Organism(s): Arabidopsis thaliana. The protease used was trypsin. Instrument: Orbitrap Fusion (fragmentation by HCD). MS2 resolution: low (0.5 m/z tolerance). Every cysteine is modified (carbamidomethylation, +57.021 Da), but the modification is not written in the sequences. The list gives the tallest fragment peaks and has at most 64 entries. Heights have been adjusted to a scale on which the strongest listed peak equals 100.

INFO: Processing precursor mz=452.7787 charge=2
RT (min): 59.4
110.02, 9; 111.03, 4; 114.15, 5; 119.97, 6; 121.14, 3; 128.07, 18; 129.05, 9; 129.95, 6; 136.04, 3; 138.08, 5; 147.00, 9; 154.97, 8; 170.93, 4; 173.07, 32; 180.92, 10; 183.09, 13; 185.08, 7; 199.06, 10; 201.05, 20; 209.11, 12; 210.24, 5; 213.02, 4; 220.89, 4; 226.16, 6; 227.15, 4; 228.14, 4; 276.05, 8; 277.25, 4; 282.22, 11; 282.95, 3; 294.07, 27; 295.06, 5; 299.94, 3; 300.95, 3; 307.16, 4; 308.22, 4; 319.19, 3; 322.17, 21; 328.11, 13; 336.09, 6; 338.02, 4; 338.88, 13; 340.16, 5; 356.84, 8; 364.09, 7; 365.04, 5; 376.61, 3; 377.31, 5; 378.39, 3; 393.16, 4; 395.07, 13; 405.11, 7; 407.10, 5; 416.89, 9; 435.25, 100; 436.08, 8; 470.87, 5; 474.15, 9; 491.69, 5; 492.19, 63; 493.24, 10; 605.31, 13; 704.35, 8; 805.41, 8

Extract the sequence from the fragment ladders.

The precursor's neutral mass is 903.543 Da, given m/z 452.7787 and charge 2+.

Here is the y series, read from the C-terminus and starting from water plus a proton (19.018):
y1 147.00: +127.98 = K/Q
y2 294.07: +147.07 = F
y3 395.07: +101.00 = T
y4 492.19: +97.12 = P
y5 605.31: +113.12 = L/I
y6 704.35: +99.04 = V
y7 805.41: +101.06 = T
MH+ exceeds the last y ion by 99.14, corresponding to V

Sequence matched: VTVLPTFK (theoretical mass 903.543 Da). The mass differences alone cannot distinguish L from I or K from Q.

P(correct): 99%
Interpreted peaks:
119.97: imm F
147.00: y1
173.07: a2
183.09: b2-H2O
201.05: b2
276.05: y2-H2O
282.22: b3-H2O
294.07: y2
395.07: y3
474.15: y4-H2O
492.19: y4
493.24: y4 isotope
605.31: y5
704.35: y6
805.41: y7